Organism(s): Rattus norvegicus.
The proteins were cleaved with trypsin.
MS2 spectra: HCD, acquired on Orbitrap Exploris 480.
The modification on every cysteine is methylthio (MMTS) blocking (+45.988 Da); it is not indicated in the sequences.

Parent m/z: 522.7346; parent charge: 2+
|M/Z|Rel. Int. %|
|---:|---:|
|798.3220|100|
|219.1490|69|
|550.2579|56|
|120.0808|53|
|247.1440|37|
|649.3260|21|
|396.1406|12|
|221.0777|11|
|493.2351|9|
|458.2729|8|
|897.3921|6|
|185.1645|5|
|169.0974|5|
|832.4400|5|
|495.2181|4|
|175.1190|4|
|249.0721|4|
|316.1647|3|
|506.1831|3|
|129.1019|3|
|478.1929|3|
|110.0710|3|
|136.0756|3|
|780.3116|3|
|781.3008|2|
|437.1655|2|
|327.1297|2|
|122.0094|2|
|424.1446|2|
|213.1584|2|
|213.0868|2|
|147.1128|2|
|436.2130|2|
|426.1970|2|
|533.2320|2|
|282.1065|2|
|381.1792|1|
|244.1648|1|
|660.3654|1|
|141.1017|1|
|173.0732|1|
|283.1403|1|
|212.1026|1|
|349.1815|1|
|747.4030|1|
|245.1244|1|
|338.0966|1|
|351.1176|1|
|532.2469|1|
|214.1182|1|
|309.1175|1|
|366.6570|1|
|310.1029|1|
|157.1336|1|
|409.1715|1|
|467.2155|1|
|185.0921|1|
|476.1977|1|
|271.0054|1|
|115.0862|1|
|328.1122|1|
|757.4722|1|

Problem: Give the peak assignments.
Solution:
- 175.1190: y1 +R
- 349.1815: y3 +SS
- 436.2130: y4 +S
- 493.2351: y5 +G
- 550.2579: y6 +G
- 649.3260: y7 +V
- 798.3220: y8 +C
- 897.3921: y9 +V
- 247.1440: b2 +FV
- 396.1406: b3 +C
- 245.1244: y2-NH3
- 532.2469: y6-H2O
- 533.2320: y6-NH3
- 316.1647: y7-H2O++
- 780.3116: y8-H2O
- 781.3008: y8-NH3
- 219.1490: a2
- 214.1182: internal VGG
- 221.0777: internal VC-CO
- 249.0721: internal VC
- 120.0808: Imm-F

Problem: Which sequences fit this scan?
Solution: FVCVGGSSSR
Match confidence: 99%

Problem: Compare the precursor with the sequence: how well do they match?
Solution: +1.7 ppm, based on a calculated m/z of 522.7337.